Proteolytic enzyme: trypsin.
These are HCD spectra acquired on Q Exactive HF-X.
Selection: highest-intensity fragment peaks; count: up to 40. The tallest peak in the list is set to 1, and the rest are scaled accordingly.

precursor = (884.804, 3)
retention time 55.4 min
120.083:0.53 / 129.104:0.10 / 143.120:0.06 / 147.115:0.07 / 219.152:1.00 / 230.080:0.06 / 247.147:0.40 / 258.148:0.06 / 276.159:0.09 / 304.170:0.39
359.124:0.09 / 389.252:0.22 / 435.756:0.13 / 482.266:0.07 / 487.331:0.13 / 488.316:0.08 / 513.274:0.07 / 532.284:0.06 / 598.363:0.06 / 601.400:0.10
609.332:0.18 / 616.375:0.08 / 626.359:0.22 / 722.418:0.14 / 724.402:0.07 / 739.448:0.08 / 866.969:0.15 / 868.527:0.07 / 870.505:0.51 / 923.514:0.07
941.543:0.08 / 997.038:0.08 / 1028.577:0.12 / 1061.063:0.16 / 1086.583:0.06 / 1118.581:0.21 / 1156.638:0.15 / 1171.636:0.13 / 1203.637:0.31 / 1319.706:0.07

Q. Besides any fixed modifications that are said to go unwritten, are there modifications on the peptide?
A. Yes. Present: oxidation on M8.

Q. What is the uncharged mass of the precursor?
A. First m/z − 1.00728, then × 3: 2651.390 Da.

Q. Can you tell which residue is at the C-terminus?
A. Residue: lysine (K).

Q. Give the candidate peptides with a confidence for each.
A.
#1 FVGLDGAM(ox)IGIDKYGASAPGDIVIEK (high)

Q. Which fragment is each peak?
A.
* 120.08 = Imm-F
* 129.10 = y_1-H2O
* 147.12 = y_1
* 219.15 = a_2
* 247.15 = b_2
* 258.15 = y_2-H2O
* 276.16 = y_2
* 304.17 = b_3
* 435.76 = y_8^2
* 482.27 = internal-PGDIV
* 488.32 = y_4
* 532.28 = b_5
* 601.40 = y_5
* 724.40 = y_14^2
* 866.97 = y_17^2
* 870.51 = y_8
* 923.51 = y_18^2
* 941.54 = y_9
* 997.04 = y_19^2
* 1028.58 = y_10
* 1061.06 = y_21^2
* 1086.58 = y_22-CH4SO^2
* 1118.58 = y_22^2
* 1156.64 = y_12
* 1171.64 = y_24-CH4SO^2
* 1203.64 = y_24^2
* 1319.71 = y_13

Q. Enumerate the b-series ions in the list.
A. b2, b3 and b5.

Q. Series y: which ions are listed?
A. y1, y2, y4, y5, y8, y9, y10, y12, y13, y14, y17, y18, y19, y21, y22 and y24.